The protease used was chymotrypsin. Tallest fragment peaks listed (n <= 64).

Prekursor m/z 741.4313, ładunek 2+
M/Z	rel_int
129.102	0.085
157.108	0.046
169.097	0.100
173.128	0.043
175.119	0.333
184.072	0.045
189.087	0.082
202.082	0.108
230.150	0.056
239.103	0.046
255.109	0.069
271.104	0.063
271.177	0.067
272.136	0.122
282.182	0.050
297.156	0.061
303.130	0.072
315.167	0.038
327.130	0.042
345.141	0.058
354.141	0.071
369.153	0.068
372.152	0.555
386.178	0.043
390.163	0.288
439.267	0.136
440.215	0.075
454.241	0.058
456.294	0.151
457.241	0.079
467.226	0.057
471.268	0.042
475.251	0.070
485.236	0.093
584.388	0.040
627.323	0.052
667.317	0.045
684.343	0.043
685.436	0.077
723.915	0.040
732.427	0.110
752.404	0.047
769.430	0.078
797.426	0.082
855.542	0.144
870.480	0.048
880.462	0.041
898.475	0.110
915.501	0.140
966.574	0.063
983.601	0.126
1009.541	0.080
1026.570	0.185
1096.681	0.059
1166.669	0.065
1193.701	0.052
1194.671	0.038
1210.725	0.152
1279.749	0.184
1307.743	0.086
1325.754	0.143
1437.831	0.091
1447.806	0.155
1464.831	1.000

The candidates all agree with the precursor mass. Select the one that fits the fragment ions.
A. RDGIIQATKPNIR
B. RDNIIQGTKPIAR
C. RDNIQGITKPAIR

Which one? C, RDNIQGITKPAIR.

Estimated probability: 99%
Annotated peaks: 175.12 is y1; 1026.57 is b9; 1279.75 is a12; 1210.73 is y11; 456.29 is y4; 855.54 is y8; 1325.75 is y12; 439.27 is y4-17; 983.60 is y9; 272.14 is b2; 898.48 is b8; 732.43 is precursor-18(2+); 1307.74 is b12; 797.43 is b7; 1009.54 is b9-17; 769.43 is a7; 685.44 is y6; 255.11 is b2-17; 369.15 is b3-17; 271.18 is y2-17; 966.57 is y9-17; 1096.68 is y10; 627.32 is b5; 1193.70 is y11-17; 282.18 is int. PAI; 870.48 is a8; 157.11 is y1-18; 667.32 is b6-17; 386.18 is b3; 684.34 is b6; 880.46 is b8-18; 584.39 is y5